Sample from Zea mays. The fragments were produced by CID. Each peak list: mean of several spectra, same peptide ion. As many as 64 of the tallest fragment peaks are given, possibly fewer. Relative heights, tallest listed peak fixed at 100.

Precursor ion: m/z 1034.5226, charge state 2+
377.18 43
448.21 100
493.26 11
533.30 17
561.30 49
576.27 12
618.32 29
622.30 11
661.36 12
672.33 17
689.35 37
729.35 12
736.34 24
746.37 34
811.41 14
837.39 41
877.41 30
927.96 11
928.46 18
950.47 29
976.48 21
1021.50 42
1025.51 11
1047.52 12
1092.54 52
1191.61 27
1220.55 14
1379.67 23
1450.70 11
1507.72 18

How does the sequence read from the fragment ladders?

The precursor m/z of 1034.5226 at charge 2+ translates to a neutral mass of 2067.031 Da.

y fragments, read from the C-terminus, starting with one water and one proton (19.018):
y(n) 493.26: +474.24 = a stretch that the mass alone does not identify
y(n) 622.30: +129.04 = E
y(n) 736.34: +114.04 = N
y(n) 837.39: +101.05 = T
y(n) 950.47: +113.08 = L/I
y(n) 1021.50: +71.03 = A
y(n) 1092.54: +71.04 = A
y(n) 1191.61: +99.07 = V
y(n) 1379.67: +188.06 = possibly G + M, or S + T (order not shown)
y(n) 1450.70: +71.03 = A
y(n) 1507.72: +57.02 = G
Beyond the last y ion, up to the whole peptide (MH+): 560.32 = a stretch that the mass alone does not identify

b series, N-terminal end first, starting from the mass of a proton (1.007):
b(n) 377.18: +376.17 = a stretch that the mass alone does not identify
b(n) 448.21: +71.03 = A
b(n) 561.30: +113.09 = L/I
b(n) 618.32: +57.02 = G
b(n) 689.35: +71.03 = A
b(n) 746.37: +57.02 = G
b(n) 877.41: +131.04 = M
b(n) 976.48: +99.07 = V
b(n) 1047.52: +71.04 = A

What the steps support is [376.17]ALGAGMVAALTNE[474.24]; they leave the rest open. L = Leu or Ile.

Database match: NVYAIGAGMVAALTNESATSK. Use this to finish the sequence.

NVY weighs 376.175, for the gap of 376.17.
SATSK weighs 474.244, for the gap of 474.24.
The peptide's calculated mass is 2067.031 Da.

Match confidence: 99%
Peak assignments: b4 = 448.21, y11 = 1092.54, b5 = 561.30, b3 = 377.18, y10 = 1021.50, y8 = 837.39, b7 = 689.35, b8 = 746.37, b9 = 877.41, b6 = 618.32, y9 = 950.47, y12 = 1191.61, y7 = 736.34, y14 = 1379.67, b10 = 976.48, y16 = 1507.72, y19++ 13C = 928.46, a5 = 533.30, b7-NH3 = 672.33, b8-NH3 = 729.35, b11 = 1047.52, a7 = 661.36, y5 = 493.26, precursor-H2O++ = 1025.51, y19++ = 927.96, y6 = 622.30, y15 = 1450.70